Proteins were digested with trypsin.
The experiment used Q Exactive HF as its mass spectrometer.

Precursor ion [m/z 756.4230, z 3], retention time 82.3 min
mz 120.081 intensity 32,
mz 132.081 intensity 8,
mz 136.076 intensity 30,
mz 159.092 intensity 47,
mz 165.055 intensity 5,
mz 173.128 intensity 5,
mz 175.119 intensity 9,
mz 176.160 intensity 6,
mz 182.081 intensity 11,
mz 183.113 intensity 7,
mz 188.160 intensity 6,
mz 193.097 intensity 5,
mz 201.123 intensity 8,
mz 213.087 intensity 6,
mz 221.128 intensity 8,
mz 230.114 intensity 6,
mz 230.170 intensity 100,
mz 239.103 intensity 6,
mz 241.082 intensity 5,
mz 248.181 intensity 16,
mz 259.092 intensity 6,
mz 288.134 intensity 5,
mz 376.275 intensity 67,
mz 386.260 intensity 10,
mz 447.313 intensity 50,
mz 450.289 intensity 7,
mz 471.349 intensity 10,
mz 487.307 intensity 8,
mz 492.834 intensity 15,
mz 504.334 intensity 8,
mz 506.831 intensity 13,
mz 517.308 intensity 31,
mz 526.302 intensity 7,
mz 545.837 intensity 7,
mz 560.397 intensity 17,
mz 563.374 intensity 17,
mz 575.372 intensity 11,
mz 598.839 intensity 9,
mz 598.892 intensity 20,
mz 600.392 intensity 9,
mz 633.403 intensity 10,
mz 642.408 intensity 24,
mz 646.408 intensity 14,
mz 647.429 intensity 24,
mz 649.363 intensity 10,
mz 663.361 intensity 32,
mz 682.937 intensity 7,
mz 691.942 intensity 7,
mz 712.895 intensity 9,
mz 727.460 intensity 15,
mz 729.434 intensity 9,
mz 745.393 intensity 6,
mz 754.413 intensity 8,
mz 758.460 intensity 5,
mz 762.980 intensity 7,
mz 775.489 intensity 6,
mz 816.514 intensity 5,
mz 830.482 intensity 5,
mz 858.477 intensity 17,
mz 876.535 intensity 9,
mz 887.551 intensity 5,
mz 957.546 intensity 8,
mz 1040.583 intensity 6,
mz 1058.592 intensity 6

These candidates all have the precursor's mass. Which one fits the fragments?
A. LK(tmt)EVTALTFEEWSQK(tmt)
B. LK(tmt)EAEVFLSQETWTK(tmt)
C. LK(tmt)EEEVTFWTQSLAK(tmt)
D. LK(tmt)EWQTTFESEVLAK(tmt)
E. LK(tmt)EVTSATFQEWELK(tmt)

(C)
Per candidate, the matched b and y ions number 4 for A, 3 for B, 12 for C, 5 for D and 4 for E.

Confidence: very likely, 90%
Peak identities: tag ion (230.17) | y1+ (376.28) | y2+ (447.31) | imm. W (159.09) | imm. F (120.08) | y4+ (647.43) | b5+ (858.48) | y3+ (560.40) | b2+ (471.35) | y6+ (876.54) | b3+ (600.39) | b4+ (729.43) | b6+ (957.55) | y5+ (775.49) | int(K(tmt)EEE) (745.39) | b7-H2O+ (1040.58) | b7+ (1058.59) | a5+ (830.48) | y5-NH3+ (758.46)